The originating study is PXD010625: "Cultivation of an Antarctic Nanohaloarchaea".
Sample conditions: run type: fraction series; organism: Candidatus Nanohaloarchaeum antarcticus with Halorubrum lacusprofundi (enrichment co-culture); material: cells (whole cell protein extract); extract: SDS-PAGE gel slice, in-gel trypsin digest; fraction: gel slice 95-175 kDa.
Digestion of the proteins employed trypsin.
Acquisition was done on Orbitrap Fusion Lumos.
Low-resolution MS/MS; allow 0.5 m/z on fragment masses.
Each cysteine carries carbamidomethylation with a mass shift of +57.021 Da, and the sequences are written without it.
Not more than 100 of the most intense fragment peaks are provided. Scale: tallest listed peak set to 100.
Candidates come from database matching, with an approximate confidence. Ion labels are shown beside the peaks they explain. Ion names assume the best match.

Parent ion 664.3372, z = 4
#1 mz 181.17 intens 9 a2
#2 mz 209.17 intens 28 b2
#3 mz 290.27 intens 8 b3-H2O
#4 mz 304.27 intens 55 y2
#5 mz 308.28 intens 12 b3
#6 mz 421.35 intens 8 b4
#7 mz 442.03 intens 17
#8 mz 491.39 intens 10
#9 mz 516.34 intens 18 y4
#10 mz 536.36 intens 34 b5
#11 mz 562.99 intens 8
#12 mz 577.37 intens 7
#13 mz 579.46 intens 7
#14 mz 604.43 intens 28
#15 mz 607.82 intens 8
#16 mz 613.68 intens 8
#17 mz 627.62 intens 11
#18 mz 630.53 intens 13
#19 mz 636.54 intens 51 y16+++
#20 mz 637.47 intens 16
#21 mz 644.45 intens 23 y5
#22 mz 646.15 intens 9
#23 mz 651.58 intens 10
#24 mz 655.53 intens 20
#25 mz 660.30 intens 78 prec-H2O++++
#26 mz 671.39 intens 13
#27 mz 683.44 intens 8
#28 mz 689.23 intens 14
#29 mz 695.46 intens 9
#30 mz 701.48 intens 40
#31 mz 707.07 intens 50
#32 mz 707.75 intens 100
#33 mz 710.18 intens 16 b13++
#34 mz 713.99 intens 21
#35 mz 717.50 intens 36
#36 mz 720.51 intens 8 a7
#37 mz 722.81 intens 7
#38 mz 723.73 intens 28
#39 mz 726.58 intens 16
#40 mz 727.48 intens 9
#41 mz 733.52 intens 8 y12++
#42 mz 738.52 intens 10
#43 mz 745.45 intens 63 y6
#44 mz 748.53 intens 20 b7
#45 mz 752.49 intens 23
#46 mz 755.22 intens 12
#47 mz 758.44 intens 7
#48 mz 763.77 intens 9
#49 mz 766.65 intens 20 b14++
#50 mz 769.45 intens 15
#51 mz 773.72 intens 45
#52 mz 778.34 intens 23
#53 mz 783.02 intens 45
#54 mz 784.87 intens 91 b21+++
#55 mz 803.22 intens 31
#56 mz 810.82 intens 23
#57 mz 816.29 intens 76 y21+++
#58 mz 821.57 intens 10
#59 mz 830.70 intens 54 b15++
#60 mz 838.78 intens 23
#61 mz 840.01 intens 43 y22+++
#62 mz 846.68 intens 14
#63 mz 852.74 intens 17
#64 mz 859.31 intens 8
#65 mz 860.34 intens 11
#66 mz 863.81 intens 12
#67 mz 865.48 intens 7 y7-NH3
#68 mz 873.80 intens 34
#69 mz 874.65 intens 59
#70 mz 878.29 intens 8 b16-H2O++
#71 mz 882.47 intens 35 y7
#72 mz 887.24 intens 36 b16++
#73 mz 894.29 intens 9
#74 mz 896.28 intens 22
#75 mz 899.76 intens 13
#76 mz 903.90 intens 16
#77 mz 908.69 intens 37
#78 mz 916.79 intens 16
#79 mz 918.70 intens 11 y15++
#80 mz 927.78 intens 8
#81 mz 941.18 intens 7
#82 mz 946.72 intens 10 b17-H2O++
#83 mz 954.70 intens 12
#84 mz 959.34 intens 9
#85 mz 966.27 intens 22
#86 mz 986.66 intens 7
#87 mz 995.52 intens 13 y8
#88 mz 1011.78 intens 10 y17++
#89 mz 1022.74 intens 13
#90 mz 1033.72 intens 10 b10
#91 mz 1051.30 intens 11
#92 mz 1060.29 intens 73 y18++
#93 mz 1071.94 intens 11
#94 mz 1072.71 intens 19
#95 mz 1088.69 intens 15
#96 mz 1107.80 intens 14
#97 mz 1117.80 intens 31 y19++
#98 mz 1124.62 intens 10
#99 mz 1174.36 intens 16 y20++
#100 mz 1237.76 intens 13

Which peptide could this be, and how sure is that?
HAVLDPDATIRDNIQIHTQPDER
Conf.: near certain, 99%
Could also be: n/a

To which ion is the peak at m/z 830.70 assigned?
The ion b15++ accounts for m/z 830.70: the first 15 residues (HAVLDPDATIRDNIQ), charge 2+.

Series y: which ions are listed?
y2, y4, y5, y6, y7, y8, y12, y15, y16, y17, y18, y19, y20, y21 and y22.